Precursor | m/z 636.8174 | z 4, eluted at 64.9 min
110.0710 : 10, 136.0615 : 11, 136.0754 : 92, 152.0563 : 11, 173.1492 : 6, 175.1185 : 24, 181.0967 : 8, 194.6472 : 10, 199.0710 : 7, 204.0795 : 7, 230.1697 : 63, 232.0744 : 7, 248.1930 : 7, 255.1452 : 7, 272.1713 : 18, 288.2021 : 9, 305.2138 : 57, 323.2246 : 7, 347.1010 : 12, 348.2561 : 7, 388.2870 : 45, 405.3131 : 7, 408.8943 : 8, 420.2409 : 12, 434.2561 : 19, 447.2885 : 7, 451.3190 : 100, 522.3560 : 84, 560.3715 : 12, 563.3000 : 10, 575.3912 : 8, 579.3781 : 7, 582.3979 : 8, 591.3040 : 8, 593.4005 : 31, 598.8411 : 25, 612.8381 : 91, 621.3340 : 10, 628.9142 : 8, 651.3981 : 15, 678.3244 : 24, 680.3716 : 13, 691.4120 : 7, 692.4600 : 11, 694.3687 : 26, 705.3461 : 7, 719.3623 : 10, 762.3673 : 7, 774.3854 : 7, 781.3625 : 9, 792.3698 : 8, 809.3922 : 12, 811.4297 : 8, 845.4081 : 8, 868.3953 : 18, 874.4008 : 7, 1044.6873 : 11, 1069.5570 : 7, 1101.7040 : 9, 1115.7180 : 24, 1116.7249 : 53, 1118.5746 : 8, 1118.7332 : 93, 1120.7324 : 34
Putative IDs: {"(+304.21)-EEDNK(+304.21)YC(+57.02)ADC(+57.02)EAK(+304.21)": "99%"}
PTMs: a TMTpro tag on the N-terminus, a TMTpro tag on K5, carbamidomethylation on C7, carbamidomethylation on C10 and a TMTpro tag on K13
Chemical formula: C88[13C]21H173N21[15N]6O37S2
Monoisotopic mass: 2543.2454 Da
Precursor error: -1.9 ppm
Matched intensity: 42%
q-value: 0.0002
Source protein: Stromal membrane-associated protein 1 (SMAP1, Q8IYB5)
Neutral mass: 2543.240 Da
Order not shown by the fragments: A8-D9
Interpreted peaks:
ion	m/z
y1	451.3190
y2	522.3560
y3	651.3981
y4	811.4297
b1	434.2561
b2	563.3000
b3	678.3244
b4	792.3698
b5²⁺	612.8381
b6²⁺	694.3687
b7²⁺	774.3854
int. C(+57.02)AD	347.1010
Imm-Y	136.0754
cleaved tag	305.2138

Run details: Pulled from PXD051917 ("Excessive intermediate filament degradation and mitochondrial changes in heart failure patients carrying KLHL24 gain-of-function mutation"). Sample: Homo sapiens. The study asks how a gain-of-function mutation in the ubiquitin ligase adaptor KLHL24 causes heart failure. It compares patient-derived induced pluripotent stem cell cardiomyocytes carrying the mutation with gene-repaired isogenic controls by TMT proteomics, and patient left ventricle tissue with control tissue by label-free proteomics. The peptides come from proteins digested with trypsin. MS2 spectra: HCD, acquired on Orbitrap Exploris 480.